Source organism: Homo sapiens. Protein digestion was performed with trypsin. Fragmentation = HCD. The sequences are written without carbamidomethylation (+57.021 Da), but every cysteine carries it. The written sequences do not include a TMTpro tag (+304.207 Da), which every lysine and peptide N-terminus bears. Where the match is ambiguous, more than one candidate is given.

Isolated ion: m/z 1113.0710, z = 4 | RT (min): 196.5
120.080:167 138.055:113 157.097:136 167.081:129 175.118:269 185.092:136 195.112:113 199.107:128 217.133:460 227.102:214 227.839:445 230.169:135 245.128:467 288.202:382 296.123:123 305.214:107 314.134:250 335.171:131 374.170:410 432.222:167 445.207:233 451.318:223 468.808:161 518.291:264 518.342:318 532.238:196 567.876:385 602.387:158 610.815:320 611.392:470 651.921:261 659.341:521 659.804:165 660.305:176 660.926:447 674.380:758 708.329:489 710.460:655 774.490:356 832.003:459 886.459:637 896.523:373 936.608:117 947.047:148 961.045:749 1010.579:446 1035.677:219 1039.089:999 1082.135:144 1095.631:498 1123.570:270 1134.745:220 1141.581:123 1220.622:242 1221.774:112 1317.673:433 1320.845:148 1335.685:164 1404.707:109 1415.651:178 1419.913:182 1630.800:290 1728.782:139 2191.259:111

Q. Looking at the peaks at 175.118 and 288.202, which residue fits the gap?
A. Peak-to-peak difference 113.084; matches leucine or isoleucine (L/I), residue mass 113.084.

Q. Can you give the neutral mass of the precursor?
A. With 1.00728 as the proton mass, (m/z − 1.00728) × 4 = 4448.255 Da.

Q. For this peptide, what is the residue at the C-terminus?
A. R, arginine.

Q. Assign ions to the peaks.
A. 175.118 y1; 288.202 y2; 518.291 y4; 674.380 y6; 886.459 y8; 659.804 y12++; 1415.651 y13; 708.329 y13++; 1728.782 y16; 936.608 b3; 468.808 b3++; 1035.677 b4; 518.342 b4++; 1134.745 b5; 567.876 b5++; 1221.774 b6; 611.392 b6++; 1320.845 b7; 660.926 b7++; 1419.913 b8; 710.460 b8++; 774.490 b9++; 832.003 b10++; 896.523 b11++; 961.045 b12++; 1010.579 b13++; 1039.089 b14++; 1095.631 b15++; 1123.570 y11-H3PO4; 1220.622 y12-H3PO4; 610.815 y12-H3PO4++; 1317.673 y13-H3PO4; 659.341 y13-H3PO4++; 1404.707 y14-H3PO4; 1630.800 y16-H3PO4; 602.387 b6-H2O++; 651.921 b7-H2O++; 157.097 internal-VG; 167.081 internal-SP-H2O; 185.092 internal-SP; 195.112 internal-PP; 199.107 internal-PE-CO; 217.133 internal-PF-CO; 227.102 internal-PE; 245.128 internal-PF; 296.123 internal-SPE-H2O; 314.134 internal-SPE; 374.170 internal-PFE; 445.207 internal-PFEA; 532.238 internal-PFEAS; 120.080 immonium F; 305.214 whole tag; 660.305 y12++ isotope

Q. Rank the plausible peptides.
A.
1) AKQVVSVVQDEEVGLPFEASPESPPPAS(+79.97)PDGVTEIR, 0.99

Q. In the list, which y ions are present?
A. y1, y2, y4, y6, y8, y12, y13 and y16.

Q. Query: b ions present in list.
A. b3, b4, b5, b6, b7, b8, b9, b10, b11, b12, b13, b14 and b15.

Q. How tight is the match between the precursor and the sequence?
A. Calculated m/z 1113.0735 implies an error of -2.3 ppm.

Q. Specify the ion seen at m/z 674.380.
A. m/z 674.380 = y6; the last 6 residues (GVTEIR), charge 1+.